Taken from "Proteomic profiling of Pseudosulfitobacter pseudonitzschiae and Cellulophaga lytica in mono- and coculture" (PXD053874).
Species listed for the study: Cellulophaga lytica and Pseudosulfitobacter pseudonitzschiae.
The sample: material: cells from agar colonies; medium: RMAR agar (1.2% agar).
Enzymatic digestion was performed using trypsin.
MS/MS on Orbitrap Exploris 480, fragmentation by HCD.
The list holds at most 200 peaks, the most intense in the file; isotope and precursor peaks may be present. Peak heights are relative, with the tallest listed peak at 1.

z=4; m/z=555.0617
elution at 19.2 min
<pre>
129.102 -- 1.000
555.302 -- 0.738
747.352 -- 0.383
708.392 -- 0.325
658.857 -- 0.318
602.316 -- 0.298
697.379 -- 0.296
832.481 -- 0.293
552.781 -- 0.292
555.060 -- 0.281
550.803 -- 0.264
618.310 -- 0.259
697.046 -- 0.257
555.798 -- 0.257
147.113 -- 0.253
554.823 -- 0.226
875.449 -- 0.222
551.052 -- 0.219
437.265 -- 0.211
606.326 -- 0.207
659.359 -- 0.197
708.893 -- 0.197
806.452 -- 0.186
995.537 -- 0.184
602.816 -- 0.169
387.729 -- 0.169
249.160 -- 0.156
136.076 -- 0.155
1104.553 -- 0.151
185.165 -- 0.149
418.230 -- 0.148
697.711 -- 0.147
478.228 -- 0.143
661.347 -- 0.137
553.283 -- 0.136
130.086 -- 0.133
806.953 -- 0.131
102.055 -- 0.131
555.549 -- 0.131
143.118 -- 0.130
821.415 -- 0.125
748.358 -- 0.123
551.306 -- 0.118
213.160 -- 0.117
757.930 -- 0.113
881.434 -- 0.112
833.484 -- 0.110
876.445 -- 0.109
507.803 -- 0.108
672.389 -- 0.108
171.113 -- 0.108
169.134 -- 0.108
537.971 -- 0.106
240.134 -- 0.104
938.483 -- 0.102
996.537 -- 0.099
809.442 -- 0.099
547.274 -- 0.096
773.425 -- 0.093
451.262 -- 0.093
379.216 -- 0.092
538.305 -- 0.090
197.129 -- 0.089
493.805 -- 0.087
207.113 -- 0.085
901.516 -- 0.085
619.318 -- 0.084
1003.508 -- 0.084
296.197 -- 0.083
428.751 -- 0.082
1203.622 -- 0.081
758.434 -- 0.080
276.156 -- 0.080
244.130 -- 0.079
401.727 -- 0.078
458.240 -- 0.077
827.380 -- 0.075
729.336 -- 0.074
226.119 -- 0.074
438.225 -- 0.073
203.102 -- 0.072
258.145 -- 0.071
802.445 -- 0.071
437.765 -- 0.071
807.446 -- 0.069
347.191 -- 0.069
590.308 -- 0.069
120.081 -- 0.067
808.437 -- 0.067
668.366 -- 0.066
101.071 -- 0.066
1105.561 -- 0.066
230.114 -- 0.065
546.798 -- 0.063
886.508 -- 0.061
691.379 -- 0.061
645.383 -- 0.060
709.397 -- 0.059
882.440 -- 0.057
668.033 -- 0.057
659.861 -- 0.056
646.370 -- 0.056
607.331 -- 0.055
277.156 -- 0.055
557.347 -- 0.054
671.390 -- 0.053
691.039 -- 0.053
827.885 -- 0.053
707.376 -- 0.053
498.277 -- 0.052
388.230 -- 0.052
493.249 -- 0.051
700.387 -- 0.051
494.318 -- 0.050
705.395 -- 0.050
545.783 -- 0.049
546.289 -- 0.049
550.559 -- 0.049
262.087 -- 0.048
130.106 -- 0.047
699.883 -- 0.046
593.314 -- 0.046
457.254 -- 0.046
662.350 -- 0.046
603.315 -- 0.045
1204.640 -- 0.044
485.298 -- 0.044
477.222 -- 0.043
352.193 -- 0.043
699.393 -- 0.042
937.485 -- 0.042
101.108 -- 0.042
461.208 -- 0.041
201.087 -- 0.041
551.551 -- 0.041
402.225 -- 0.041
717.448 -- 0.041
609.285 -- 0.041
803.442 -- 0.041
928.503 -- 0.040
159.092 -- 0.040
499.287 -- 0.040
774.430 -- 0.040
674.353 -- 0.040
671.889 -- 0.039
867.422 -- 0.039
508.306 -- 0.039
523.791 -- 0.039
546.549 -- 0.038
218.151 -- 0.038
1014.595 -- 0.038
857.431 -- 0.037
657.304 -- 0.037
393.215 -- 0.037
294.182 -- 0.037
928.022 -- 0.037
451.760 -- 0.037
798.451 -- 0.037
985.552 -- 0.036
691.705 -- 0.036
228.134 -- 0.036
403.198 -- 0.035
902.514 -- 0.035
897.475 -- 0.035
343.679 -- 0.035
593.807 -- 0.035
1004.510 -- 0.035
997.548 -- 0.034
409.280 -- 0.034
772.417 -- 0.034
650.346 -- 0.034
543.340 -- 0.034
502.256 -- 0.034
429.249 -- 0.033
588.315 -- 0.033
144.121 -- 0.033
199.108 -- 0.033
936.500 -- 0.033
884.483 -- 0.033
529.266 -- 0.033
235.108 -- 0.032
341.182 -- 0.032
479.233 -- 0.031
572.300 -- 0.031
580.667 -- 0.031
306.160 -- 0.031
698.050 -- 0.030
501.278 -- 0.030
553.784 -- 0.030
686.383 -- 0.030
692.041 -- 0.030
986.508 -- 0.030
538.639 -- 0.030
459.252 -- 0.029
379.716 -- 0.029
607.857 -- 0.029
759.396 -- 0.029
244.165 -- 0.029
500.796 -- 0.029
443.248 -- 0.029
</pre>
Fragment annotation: 147.113 -> y1 +K | 276.156 -> y2 +E | 347.191 -> y3 +A | 418.230 -> y4 +A | 547.274 -> y5 +E | 618.310 -> y6 +A | 747.352 -> y7 +E | 875.449 -> y8 +K | 438.225 -> y8(2+) | 1003.508 -> y9 +Q | 502.256 -> y9(2+) | 1104.553 -> y10 +T | 552.781 -> y10(2+) | 1203.622 -> y11 +V | 602.316 -> y11(2+) | 658.857 -> y12(2+) +I | 708.392 -> y13(2+) +V | 757.930 -> y14(2+) +V | 806.452 -> y15(2+) +P | 537.971 -> y15(3+) | 580.667 -> y16(3+) +K | 928.022 -> y17(2+) +D | 668.033 -> y18(3+) +F | 501.278 -> y18(4+) | 697.046 -> y19(3+) +S | 478.228 -> b4 | 606.326 -> b5 +K | 352.193 -> b6(2+) +P | 802.445 -> b7 +V | 401.727 -> b7(2+) | 901.516 -> b8 +V | 451.262 -> b8(2+) | 1014.595 -> b9 +I | 507.803 -> b9(2+) | 607.857 -> b11(2+) +VT | 691.039 -> b19(3+) | 129.102 -> y1-H2O | 130.086 -> y1-NH3 | 258.145 -> y2-H2O | 529.266 -> y5-H2O | 729.336 -> y7-H2O | 857.431 -> y8-H2O | 493.249 -> y9-H2O(2+) | 593.314 -> y11-H2O(2+) | 593.807 -> y11-NH3(2+) | 650.346 -> y12-NH3(2+) | 699.883 -> y13-NH3(2+) | 199.108 -> b2-NH3 | 461.208 -> b4-NH3 | 588.315 -> b5-H2O | 343.679 -> b6-NH3(2+) | 393.215 -> b7-NH3(2+) | 884.483 -> b8-NH3 | 499.287 -> b9-NH3(2+) | 101.108 -> a1 | 550.559 -> parent-H2O(4+) | 550.803 -> parent-NH3(4+) | 555.060 -> parent(4+) | 169.134 -> internal-PV-CO | 185.165 -> internal-VI-CO | 197.129 -> internal-PV | 201.087 -> internal-EA | 207.113 -> internal-SF-CO | 213.160 -> internal-VI | 230.114 -> internal-TQ | 235.108 -> internal-SF | 244.130 -> internal-DK | 296.197 -> internal-PVV | 341.182 -> internal-DKP | 409.280 -> internal-PVVI | 101.071 -> imm. Q | 102.055 -> imm. E | 120.081 -> imm. F | 130.106 -> y1-H2O 13C | 402.225 -> b7(2+) 13C | 451.760 -> b8(2+) 13C | 479.233 -> b4 13C | 508.306 -> b9(2+) 13C | 538.305 -> y15(3+) 13C | 538.639 -> y15(3+) 13C2 | 551.052 -> parent-NH3(4+) 13C | 551.306 -> parent-NH3(4+) 13C2 | 553.283 -> y10(2+) 13C | 553.784 -> y10(2+) 13C2 | 602.816 -> y11(2+) 13C | 603.315 -> y11(2+) 13C2 | 607.331 -> b5 13C | 619.318 -> y6 13C | 659.359 -> y12(2+) 13C | 659.861 -> y12(2+) 13C2 | 668.366 -> y18(3+) 13C | 691.379 -> b19(3+) 13C | 697.379 -> y19(3+) 13C | 697.711 -> y19(3+) 13C2 | 698.050 -> y19(3+) 13C3 | 700.387 -> y13-NH3(2+) 13C | 708.893 -> y13(2+) 13C | 709.397 -> y13(2+) 13C2 | 748.358 -> y7 13C | 758.434 -> y14(2+) 13C | 803.442 -> b7 13C | 806.953 -> y15(2+) 13C | 876.445 -> y8 13C | 902.514 -> b8 13C | 1004.510 -> y9 13C | 1105.561 -> y10 13C
Candidate peptides:
1) KSFDKPVVIVTQKEAEAAEK (prob. 99%)
PTMs: none
Elemental formula: C99H165N25O32
Precursor error: +5.6 ppm
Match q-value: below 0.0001
Protein: Putative aminopeptidase (Celly_0601, F0RAP3)
Residues: 290-309
Measured neutral mass: 2216.218 Da